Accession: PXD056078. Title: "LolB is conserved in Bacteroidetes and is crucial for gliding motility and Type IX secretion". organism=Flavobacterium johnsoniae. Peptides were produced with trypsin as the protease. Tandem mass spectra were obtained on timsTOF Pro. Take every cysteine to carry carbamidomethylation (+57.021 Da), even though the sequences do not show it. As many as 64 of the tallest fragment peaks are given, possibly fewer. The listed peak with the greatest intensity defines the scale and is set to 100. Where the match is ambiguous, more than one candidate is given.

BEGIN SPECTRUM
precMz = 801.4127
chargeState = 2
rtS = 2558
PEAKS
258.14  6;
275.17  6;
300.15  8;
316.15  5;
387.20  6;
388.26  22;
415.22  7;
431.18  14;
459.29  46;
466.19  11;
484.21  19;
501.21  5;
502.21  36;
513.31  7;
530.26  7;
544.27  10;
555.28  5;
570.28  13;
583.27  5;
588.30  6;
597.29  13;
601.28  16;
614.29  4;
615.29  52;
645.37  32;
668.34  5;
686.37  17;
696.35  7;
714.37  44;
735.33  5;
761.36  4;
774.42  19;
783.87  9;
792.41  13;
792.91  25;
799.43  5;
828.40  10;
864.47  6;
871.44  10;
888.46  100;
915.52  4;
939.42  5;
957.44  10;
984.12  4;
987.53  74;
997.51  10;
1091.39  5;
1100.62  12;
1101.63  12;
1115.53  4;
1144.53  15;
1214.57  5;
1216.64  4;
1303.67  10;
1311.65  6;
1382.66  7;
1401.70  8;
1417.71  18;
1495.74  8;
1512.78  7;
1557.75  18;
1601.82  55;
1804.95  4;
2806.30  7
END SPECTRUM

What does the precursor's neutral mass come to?
1600.811 Da = 2 × (m/z − 1.00728).

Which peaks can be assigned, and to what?
y2-NH3 at 258.14; y2 at 275.17; b3 at 300.15; int. LDS at 316.15; y3 at 388.26; int. SDLV at 415.22; int. LDSD at 431.18; y4 at 459.29; b5-H2O at 484.21; int. NEWA at 501.21; b5 at 502.21; b6-H2O at 597.29; b6 at 615.29; y5 at 645.37; a7 at 686.37; b7-H2O at 696.35; b7 at 714.37; y6 at 774.42; precursor-H2O++ at 792.41; precursor-NH3++ at 792.91; b8 at 828.40; y7-NH3 at 871.44; y7 at 888.46; b9 at 957.44; y8 at 987.53; y9 at 1100.62; y9 iso1 at 1101.63; b11 at 1214.57; y12 at 1417.71; y13-H2O at 1512.78; precursor at 1601.82

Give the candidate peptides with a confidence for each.
ALDSDLVNEWAIQK
Estimated probability: 0.99
Also possible: none close